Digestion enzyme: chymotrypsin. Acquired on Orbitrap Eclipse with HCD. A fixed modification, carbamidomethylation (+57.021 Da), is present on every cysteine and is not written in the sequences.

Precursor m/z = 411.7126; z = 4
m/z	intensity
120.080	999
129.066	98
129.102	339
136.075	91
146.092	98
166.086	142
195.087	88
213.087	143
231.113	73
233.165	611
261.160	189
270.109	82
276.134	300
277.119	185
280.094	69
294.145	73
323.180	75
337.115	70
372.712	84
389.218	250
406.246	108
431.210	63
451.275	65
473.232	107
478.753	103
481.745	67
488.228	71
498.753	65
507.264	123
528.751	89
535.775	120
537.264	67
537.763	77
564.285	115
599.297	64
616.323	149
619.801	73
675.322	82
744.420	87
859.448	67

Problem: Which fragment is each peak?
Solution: 120.080: imm F; 233.165: a2; 276.134: y2-H2O; 389.218: b3; 261.160: b2; 277.119: y2-NH3; 616.323: y5; 213.087: internal-PD; 166.086: y1; 507.264: y9++; 535.775: y10++; 564.285: y11++; 478.753: y8++; 195.087: internal-GH; 744.420: y6; 372.712: y6++; 270.109: internal-GPD; 294.145: y2; 619.801: y12-NH3++; 488.228: y4; 859.448: y7; 498.753: y9-NH3++; 599.297: y5-NH3; 431.210: y3

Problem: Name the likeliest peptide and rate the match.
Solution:
- FIQQGGGPDKKGHQF [almost certain]

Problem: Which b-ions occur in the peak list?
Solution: b2 and b3.

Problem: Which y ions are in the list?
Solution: y1, y2, y3, y4, y5, y6, y7, y8, y9, y10 and y11.